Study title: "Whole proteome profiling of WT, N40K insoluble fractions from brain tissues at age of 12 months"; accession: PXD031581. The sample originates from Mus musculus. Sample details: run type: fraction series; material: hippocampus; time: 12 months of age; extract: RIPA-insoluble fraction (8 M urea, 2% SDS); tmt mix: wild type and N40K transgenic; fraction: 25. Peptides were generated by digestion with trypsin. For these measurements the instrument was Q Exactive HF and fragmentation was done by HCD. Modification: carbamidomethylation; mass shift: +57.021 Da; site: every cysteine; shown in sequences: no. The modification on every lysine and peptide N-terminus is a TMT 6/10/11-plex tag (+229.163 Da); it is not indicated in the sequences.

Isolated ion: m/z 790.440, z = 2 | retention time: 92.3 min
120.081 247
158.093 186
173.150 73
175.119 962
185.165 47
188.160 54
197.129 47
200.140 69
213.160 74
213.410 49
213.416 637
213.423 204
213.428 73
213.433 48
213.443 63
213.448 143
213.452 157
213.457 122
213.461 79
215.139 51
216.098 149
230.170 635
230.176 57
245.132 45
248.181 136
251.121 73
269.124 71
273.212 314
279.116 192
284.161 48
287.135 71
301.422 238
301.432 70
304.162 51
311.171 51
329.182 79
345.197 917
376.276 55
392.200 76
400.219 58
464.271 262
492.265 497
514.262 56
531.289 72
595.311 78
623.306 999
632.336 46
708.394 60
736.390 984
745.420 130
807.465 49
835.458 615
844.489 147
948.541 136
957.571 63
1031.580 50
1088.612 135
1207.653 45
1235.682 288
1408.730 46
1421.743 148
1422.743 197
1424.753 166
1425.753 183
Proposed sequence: DFMIVLTNLER, 0.99
Modified residues: only the fixed ones; Calculated monoisotopic mass: 1578.8643 Da; Matched intensity: 71%; Cleavages seen: 9 of 10; Source protein: Laminin subunit alpha-2 (Lama2, Q60675); Neutral mass: 1578.865 Da; Order taken from the database: N8-L9
Marked peaks: imm. F = 120.08, y1-NH3 = 158.09, y1 = 175.12, int(IV-CO) = 185.17, int(LT-H2O) = 197.13, int(IV) = 213.16, int(LT) = 215.14, int(TN) = 216.10, intact tag = 230.17, int(MI) = 245.13, int(FM-CO) = 251.12, int(FM) = 279.12, y2-NH3 = 287.14, y2 = 304.16, int(LTN-H2O) = 311.17, int(LTN) = 329.18, b1 = 345.20, int(FMI) = 392.20, y3-NH3 = 400.22, a2 = 464.27, b2 = 492.27, y4-NH3 = 514.26, y4 = 531.29, a3 = 595.31, b3 = 623.31, y5 = 632.34, a4 = 708.39, b4 = 736.39, y6 = 745.42, a5 = 807.47, b5 = 835.46, y7 = 844.49, b6 = 948.54, y8 = 957.57, b7-H2O = 1031.58, y9 = 1088.61, y10 = 1235.68